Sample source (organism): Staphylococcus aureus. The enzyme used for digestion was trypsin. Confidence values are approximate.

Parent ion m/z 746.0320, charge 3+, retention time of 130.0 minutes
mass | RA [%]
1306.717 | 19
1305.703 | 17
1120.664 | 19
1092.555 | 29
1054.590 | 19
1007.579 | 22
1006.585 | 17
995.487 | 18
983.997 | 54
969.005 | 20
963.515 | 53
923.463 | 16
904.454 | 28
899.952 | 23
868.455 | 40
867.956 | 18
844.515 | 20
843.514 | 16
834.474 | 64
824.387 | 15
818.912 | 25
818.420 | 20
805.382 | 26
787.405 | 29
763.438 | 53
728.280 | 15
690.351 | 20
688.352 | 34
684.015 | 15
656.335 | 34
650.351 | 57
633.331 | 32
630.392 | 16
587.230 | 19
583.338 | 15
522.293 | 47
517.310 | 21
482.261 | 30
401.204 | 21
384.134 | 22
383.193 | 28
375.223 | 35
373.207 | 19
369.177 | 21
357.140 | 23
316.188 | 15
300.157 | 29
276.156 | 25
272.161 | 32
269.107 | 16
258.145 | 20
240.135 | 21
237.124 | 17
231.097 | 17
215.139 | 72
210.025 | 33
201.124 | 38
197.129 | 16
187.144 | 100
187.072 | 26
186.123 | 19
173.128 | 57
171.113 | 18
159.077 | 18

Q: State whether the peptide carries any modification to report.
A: Nope.

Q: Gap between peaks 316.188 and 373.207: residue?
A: Between the peaks lies a gap of 57.019, matching glycine (G), for which the residue mass is 57.021.

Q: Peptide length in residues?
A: The peptide has 21 residues.

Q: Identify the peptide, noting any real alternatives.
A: TLTGINSPSGDTEEAIQFVEK (0.90)

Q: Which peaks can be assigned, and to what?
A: y(2) +EK = 276.156, y(3) +V = 375.223, y(4) +F = 522.293, y(5) +Q = 650.351, y(6) +I = 763.438, y(7) +A = 834.474, y(8) +E = 963.515, y(8)++ = 482.261, y(9) +E = 1092.555, b(2) +TL = 215.139, b(3) +T = 316.188, b(4) +G = 373.207, y(2)-H2O = 258.145, y(5)-NH3 = 633.331, b(2)-H2O = 197.129, a(2) = 187.144, internal LTG = 272.161, internal PSGD = 357.140, internal PSGDTE = 587.230

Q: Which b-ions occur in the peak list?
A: b2, b3 and b4.

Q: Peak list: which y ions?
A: y2, y3, y4, y5, y6, y7, y8 and y9.

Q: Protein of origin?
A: M42 family peptidase (D7S40_02525, A0A641ACM8), residues 10 to 30 (shared; other genes: 6).

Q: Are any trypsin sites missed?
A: None were missed.